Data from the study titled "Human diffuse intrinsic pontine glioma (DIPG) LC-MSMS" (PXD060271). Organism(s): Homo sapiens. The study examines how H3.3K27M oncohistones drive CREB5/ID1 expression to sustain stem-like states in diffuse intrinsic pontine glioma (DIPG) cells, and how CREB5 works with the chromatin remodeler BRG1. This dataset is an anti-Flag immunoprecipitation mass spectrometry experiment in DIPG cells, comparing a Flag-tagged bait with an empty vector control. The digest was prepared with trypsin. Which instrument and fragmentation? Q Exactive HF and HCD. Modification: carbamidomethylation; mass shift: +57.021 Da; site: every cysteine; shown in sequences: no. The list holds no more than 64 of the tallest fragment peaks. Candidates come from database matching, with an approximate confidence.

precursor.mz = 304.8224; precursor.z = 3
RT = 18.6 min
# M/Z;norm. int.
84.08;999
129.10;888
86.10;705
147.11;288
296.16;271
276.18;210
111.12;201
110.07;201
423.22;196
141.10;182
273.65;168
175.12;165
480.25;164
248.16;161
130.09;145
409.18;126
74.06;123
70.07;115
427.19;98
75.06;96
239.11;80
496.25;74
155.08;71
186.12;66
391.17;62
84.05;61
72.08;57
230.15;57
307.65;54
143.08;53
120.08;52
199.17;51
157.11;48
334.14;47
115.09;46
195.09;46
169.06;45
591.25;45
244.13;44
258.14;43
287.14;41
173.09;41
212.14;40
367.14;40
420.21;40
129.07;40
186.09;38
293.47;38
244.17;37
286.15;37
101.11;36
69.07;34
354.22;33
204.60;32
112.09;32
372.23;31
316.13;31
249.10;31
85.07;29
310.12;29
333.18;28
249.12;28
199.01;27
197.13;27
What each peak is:
147.11,y1 +K
74.06,y1 2+
248.16,y2 +T
420.21,y4 +GD
307.65,y6 2+ +GH
186.09,b2 +GQ
129.10,y1-H2O
130.09,y1-NH3
230.15,y2-H2O
173.09,y3-H2O 2+
169.06,b2-NH3
310.12,int HGD
367.14,int GHGD
84.05,immonium Q-NH3
84.08,immonium K-NH3
86.10,immonium L/I
101.11,immonium K
110.07,immonium H
Possible sequences:
  GQLGHGDTK (99%)
Elemental formula: C37H61N13O14
Calculated monoisotopic mass: 911.4461 Da
Precursor error: -0.8 ppm
Bonds covered: 5 of 8
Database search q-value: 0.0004
Protein match: Protein RCC2 (RCC2, Q9P258)
Location: 180-188
Neutral mass: 911.445 Da
Order not shown by the fragments: G1-Q2, G4-H5, G6-D7